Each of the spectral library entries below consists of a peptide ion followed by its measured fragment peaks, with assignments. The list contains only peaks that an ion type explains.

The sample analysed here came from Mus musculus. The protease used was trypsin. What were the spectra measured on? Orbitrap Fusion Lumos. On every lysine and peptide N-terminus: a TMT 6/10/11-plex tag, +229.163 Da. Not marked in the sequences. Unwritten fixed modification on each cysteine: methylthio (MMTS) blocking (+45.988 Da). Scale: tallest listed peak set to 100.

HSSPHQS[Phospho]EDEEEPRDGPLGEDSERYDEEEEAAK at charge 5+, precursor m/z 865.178
110.071	35	imm H
230.170	70	cleaved tag
262.145	12	b3-H2O²⁺
339.234	12	a1
367.229	45	b1
376.275	38	y1
447.312	35	y2
452.235	16	b6²⁺
454.260	13	b2
518.349	37	y3
523.282	100	b3-H2O
541.293	39	b3
647.392	20	y4
775.404	18	b5
776.433	15	y5
842.896	41	y12²⁺
874.409	44	y21³⁺
905.476	16	y6
1003.451	14	y24³⁺
1003.786	43	y24³⁺ iso1
1034.519	29	y7
1127.019	32	y18²⁺
1127.521	55	y18²⁺ iso1
Confidence: high
Other contenders: HSS[Phospho]PHQSEDEEEPRDGPLGEDSERYDEEEEAAK (very low)

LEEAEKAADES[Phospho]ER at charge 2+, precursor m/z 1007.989
175.118	5	y1
230.170	9	cleaved tag
304.161	4	y2
315.259	1	a1
343.254	2	b1
373.183	2	y3-H3PO4
472.297	3	b2
502.225	14	y4-H3PO4
558.795	1	y8-H3PO4²⁺
601.339	3	b3
617.250	1	y5-H3PO4
672.376	1	b4
708.393	3	b9²⁺
723.355	1	y11-H3PO4²⁺
759.328	2	y7-H3PO4
801.418	2	b5
871.945	2	b12-H3PO4²⁺
959.000	100	precursor-H3PO4²⁺
1116.585	2	y8-H3PO4
1130.683	1	a6
1158.675	3	b6
1229.713	2	b7
1245.629	1	y9-H3PO4
1300.748	1	b8
1316.663	3	y10-H3PO4
1415.776	11	b9
1445.701	2	y11-H3PO4
1574.744	2	y12-H3PO4
1613.838	1	b11-H3PO4
1742.868	2	b12-H3PO4
Confidence: very high